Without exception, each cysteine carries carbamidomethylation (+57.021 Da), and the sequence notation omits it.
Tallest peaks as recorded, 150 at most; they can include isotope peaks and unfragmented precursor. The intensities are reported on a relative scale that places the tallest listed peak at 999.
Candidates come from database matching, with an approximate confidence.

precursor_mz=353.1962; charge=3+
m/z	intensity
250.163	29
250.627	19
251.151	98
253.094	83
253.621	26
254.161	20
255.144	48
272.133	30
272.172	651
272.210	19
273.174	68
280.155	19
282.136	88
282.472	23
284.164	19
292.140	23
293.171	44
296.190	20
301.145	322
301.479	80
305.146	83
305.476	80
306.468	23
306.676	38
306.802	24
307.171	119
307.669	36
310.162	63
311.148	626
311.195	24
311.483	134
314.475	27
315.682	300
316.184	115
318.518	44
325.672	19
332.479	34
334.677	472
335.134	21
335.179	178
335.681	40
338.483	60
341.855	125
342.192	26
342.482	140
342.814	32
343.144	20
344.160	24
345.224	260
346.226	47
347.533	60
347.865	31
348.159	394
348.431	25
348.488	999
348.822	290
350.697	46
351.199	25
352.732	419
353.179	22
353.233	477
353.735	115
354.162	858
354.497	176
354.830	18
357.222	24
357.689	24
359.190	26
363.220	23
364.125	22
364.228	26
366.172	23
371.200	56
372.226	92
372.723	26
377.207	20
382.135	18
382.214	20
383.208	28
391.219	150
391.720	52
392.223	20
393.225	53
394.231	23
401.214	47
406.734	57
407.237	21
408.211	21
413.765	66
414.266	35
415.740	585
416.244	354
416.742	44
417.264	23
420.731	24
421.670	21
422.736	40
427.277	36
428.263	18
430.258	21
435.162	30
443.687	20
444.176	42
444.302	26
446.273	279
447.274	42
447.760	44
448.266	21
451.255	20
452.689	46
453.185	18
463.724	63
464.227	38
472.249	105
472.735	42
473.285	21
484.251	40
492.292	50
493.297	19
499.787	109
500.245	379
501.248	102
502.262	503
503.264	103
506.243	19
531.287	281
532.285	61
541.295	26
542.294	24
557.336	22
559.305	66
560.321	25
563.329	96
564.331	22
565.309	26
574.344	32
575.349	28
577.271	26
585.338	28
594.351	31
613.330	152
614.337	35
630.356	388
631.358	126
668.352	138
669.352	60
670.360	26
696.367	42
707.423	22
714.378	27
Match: YIIHDAVAR (very likely, 85%)
PTMs: none; Calculated mass: 1056.5716 Da; Mass error: -4.6 ppm; Share of listed intensity explained: 13%; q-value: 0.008; From protein: Stress response protein (MXAN_5827, Q1D059); Species: Myxococcus xanthus
Annotation: {"345.224": "y3", "531.287": "y5", "668.352": "y6", "334.677": "y6 2+", "391.219": "y7 2+", "447.760": "y8 2+", "325.672": "y6-H2O 2+", "382.214": "y7-H2O 2+", "372.226": "b3-H2O", "255.144": "b4-H2O 2+", "335.179": "y6 2+ iso1", "335.681": "y6 2+ iso2", "346.226": "y3 iso1", "391.720": "y7 2+ iso1", "392.223": "y7 2+ iso2", "448.266": "y8 2+ iso1", "669.352": "y6 iso1", "670.360": "y6 iso2"}

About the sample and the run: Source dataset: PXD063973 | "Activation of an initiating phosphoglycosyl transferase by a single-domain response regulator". The sample was taken from Myxococcus xanthus DK 1622. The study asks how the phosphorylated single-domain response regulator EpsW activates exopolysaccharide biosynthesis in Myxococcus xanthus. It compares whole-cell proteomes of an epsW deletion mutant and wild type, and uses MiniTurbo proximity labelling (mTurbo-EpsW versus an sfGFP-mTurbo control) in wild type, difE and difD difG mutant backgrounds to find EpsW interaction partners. Cleavage enzyme: trypsin. Instrument used: Orbitrap Exploris 480. Fragmentation used: HCD.